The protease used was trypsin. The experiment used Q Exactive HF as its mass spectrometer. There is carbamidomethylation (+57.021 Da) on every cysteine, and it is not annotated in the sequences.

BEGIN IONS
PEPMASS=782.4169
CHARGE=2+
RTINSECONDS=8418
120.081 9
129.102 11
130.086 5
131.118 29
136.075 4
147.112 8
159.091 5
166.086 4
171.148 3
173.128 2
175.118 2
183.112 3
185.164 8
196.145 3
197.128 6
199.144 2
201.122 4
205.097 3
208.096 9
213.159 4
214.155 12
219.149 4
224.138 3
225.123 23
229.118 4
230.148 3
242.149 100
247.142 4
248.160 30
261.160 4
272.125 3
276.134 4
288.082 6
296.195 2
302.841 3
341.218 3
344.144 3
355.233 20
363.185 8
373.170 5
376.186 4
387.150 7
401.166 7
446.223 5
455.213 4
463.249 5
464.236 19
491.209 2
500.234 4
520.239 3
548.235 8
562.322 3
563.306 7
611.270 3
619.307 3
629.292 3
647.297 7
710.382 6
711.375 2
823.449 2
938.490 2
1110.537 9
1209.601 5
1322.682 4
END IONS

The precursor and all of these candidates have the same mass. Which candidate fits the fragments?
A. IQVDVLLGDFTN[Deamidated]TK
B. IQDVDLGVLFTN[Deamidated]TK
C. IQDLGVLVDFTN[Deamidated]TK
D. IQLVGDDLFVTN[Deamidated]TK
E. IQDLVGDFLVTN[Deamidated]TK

Answer D: IQLVGDDLFVTN[Deamidated]TK.

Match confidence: 99%
What each peak is:
- imm(F), 120.081
- y1-18, 129.102
- y1-17, 130.086
- y1, 147.112
- internal VT-28, 173.128
- internal VT-18, 183.112
- internal LV-28, 185.164
- internal VT, 201.122
- internal LV, 213.159
- a2, 214.155
- internal FV-28, 219.149
- b2-18, 224.138
- b2-17, 225.123
- internal DL, 229.118
- y2-18, 230.148
- b2, 242.149
- internal FV, 247.142
- y2, 248.160
- internal LF, 261.160
- internal VGD, 272.125
- internal GDD, 288.082
- internal QLV, 341.218
- internal DDL, 344.144
- b3, 355.233
- y3, 363.185
- internal DLF, 376.186
- internal VGDD, 387.150
- internal GDDL, 401.166
- y4-18, 446.223
- y4, 464.236
- internal DDLF, 491.209
- y5, 563.306
- y6, 710.382
- y7, 823.449
- y8, 938.490
- y10, 1110.537
- y11, 1209.601
- y12, 1322.682